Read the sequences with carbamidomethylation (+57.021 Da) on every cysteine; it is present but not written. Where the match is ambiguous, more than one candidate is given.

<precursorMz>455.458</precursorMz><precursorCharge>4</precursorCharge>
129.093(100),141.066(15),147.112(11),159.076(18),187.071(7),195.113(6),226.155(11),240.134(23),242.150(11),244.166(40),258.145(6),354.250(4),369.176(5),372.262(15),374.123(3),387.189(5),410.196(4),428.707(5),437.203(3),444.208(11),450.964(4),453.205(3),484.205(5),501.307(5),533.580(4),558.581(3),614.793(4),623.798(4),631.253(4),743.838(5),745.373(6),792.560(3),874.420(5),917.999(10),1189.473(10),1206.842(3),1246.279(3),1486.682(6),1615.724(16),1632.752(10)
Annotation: 147.112 = y1; 159.076 = a2; 187.071 = b2; 226.155 = y2-H2O; 240.134 = internal EK-H2O; 242.150 = y4-H2O²⁺; 244.166 = y2; 258.145 = internal EK; 354.250 = y3-H2O; 369.176 = internal EKE-H2O; 372.262 = y3; 387.189 = internal EKE; 428.707 = y7-H2O²⁺; 444.208 = b4; 450.964 = precursor-H2O⁴⁺; 501.307 = y4; 614.793 = y10-H2O²⁺; 623.798 = y10²⁺; 743.838 = y12-H2O²⁺; 745.373 = y6; 874.420 = y7; 1189.473 = b10; 1486.682 = y12-H2O; 1615.724 = y13-NH3; 1632.752 = y13
First choice: GEKEEEDKEDEEKPK, 90%
PTMs: none
Elemental formula: C74H119N19O34
Monoisotopic mass: 1817.8167 Da
Cleavages seen: 10 of 14
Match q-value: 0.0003
Measured neutral mass: 1817.803 Da
Order taken from the database: G1-E2, K3-E4, E6-K8

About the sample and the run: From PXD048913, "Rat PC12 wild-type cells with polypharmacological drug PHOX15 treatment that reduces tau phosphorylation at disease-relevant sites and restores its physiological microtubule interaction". The sample analysed here came from Rattus norvegicus. The proteins had been digested by trypsin. Instrument of acquisition: Q Exactive.